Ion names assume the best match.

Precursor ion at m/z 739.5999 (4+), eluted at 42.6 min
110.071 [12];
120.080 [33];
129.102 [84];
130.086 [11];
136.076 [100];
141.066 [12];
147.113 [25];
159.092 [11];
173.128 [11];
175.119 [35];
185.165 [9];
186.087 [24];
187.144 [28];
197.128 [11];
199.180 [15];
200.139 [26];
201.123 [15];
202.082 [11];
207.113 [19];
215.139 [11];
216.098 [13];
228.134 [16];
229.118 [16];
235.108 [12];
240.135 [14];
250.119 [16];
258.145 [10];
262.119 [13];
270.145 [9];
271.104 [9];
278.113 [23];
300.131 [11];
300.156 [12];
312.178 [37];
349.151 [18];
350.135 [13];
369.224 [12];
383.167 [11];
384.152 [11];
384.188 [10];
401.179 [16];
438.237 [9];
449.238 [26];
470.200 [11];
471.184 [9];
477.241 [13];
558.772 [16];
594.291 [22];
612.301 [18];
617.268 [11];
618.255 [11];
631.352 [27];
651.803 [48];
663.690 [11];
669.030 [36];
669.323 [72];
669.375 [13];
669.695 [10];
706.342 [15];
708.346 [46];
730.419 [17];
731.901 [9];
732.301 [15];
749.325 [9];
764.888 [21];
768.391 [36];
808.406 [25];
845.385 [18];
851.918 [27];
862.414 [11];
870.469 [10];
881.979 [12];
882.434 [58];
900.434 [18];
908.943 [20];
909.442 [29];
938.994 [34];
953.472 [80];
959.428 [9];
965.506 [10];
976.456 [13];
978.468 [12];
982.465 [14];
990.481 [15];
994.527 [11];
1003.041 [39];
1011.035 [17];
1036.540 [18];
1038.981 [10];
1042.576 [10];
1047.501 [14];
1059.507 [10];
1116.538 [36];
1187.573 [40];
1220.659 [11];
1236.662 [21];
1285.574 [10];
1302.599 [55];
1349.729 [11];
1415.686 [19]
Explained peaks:
| m/z | ion |
|---|---|
| 175.119 | y1 |
| 312.178 | y2 |
| 449.238 | y3 |
| 612.301 | y4 |
| 669.323 | y5 |
| 768.391 | y6 |
| 882.434 | y7 |
| 953.472 | y8 |
| 477.241 | y8^2 |
| 1116.538 | y9 |
| 558.772 | y9^2 |
| 1187.573 | y10 |
| 594.291 | y10^2 |
| 1302.599 | y11 |
| 651.803 | y11^2 |
| 1415.686 | y12 |
| 708.346 | y12^2 |
| 764.888 | y13^2 |
| 808.406 | y14^2 |
| 851.918 | y15^2 |
| 908.943 | y16^2 |
| 990.481 | y17^2 |
| 1047.501 | y18^2 |
| 186.087 | b3 |
| 300.131 | b4 |
| 401.179 | b5 |
| 749.325 | b8 |
| 862.414 | b9 |
| 976.456 | b10 |
| 1285.574 | y11-NH3 |
| 900.434 | y16-NH3^2 |
| 1038.981 | y18-NH3^2 |
| 383.167 | b5-H2O |
| 384.152 | b5-NH3 |
| 470.200 | b6-H2O |
| 471.184 | b6-NH3 |
| 617.268 | b7-H2O |
| 618.255 | b7-NH3 |
| 732.301 | b8-NH3 |
| 845.385 | b9-NH3 |
| 959.428 | b10-NH3 |
| 173.128 | int SL-CO |
| 201.123 | int SL |
| 202.082 | int NS |
| 207.113 | int SF-CO |
| 216.098 | int NT |
| 228.134 | int NI |
| 229.118 | int ID |
| 235.108 | int SF |
| 250.119 | int NY-CO |
| 262.119 | int FN |
| 278.113 | int NY |
| 300.156 | int IDA |
| 349.151 | int SFN |
| 350.135 | int DAY |
| 110.071 | immonium H |
| 120.080 | immonium F |
| 136.076 | immonium Y |
| 909.442 | y16^2+i |
Candidate peptides: {"GGANTSFNINYNSSLIDAYANVGYHHR": "99%"}
Mods: none
Chemical formula: C129H187N39O42
Theoretical neutral mass: 2954.3696 Da
Precursor mass error: +0.3 ppm
Share of listed intensity explained: 67%
Bonds covered: 22 of 26
Precursor neutral mass: 2954.370 Da
Stretches of unproven order: G1-A3, S6-N8
Probable second peptide in the scan: AKVESAGNLLSIADNLSNFKK [z=3] - y1 147.113, b2 200.139, b9 870.469, y8 965.506, y9 1036.540, y11 1236.662

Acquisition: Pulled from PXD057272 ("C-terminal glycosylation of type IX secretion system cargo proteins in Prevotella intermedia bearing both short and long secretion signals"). Sample: Prevotella intermedia ATCC 25611 = DSM 20706. Conditions of this sample: strain: ATCC 25611; medium: brain-heart infusion and tryptic soy broth with hemin, vitamin K and cysteine; time: 24 h growth. Proteolytic enzyme: trypsin. Mass spectrometer used: Orbitrap Fusion Lumos.